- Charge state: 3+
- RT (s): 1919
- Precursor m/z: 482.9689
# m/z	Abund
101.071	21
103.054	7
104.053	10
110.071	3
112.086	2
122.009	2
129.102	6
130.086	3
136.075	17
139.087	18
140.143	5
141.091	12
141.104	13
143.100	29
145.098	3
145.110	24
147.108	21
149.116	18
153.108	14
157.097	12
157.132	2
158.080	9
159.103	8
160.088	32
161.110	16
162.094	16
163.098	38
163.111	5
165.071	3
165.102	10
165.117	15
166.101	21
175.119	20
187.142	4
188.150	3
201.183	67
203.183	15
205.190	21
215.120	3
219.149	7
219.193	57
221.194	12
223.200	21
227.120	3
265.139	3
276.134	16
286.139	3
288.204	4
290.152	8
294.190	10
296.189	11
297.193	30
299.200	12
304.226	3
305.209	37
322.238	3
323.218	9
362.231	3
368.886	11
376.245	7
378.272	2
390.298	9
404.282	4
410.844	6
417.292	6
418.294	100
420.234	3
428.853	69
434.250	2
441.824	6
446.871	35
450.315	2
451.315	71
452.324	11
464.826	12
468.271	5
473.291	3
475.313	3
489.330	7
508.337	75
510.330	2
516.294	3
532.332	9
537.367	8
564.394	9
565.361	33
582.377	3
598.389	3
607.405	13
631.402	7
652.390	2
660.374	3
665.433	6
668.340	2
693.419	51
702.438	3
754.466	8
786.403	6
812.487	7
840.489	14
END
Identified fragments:
* 451.315 = y(1) +K(+304.21)
* 508.337 = y(2) +G
* 607.405 = y(3) +V
* 754.466 = y(4) +F
* 418.294 = b(1) +(+304.21)-L
* 565.361 = b(2) +F
* 693.419 = b(3) +Q
* 840.489 = b(4) +F
* 390.298 = a(1)
* 537.367 = a(2)
* 812.487 = a(4)
* 101.071 = immonium Q
* 305.209 = whole tag
Peptide: (+304.21)-LFQFVGK(+304.21)
Match confidence: secure
Other contenders: none in contention
Chemical formula: C56[13C]14H111N15[15N]2O15 | Precursor mass error: -0.5 ppm | Cleavages seen: 6 of 6 | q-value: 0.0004 | Organism: Acanthochromis polyacanthus | Neutral mass: 1445.885 Da | Order not shown by the fragments: none

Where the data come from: Species of origin: Acanthochromis polyacanthus. The sample: material: whole brain; time: juvenile, 5 weeks old; extract: protein, tryptic peptides, SCX fractionated; mixed channels: control and elevated CO2 (short-term, long-term, inter-generational) for sensitive and tolerant parental phenotypes. Digest: trypsin. The instrument used was Q Exactive HF.